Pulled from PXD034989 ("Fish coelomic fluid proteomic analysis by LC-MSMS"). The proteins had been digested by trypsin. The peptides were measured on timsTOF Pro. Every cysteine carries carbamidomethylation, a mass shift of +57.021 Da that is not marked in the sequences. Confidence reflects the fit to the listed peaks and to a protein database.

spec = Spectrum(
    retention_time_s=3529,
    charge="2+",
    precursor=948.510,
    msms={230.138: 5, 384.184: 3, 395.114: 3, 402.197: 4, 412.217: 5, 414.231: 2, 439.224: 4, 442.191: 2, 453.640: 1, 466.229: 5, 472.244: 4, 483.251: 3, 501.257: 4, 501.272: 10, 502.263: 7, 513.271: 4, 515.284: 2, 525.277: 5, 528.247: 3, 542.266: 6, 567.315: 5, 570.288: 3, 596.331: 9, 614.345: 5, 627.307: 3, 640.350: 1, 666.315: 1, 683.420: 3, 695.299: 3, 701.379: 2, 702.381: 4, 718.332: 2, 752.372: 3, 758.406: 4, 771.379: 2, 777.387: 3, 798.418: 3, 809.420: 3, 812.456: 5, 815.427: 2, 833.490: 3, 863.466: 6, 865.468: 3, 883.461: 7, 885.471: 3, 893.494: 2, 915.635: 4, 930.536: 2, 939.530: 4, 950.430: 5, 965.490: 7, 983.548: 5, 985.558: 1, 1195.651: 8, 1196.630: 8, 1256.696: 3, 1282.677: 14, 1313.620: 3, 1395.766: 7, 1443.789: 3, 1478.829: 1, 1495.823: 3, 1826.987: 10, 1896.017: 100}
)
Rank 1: ATTQVLSGGVVLDLSHGNK
Conf.: 0.90
Next best: n/a
Mods: none; Matched intensity: 55%; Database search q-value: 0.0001; Measured neutral mass: 1895.005 Da
Fragment assignments:
  542.266 y5
  883.461 y8 +LDL
  1195.651 y12
  1282.677 y13 +S
  1395.766 y14 +L
  402.197 b4
  501.272 b5 +V
  614.345 b6 +L
  701.379 b7 +S
  758.406 b8 +G
  815.427 b9 +G
  752.372 y7-H2O
  865.468 y8-H2O
  965.490 y9-NH3
  384.184 b4-H2O
  483.251 b5-H2O
  596.331 b6-H2O
  809.420 b17-H2O++
  1896.017 prec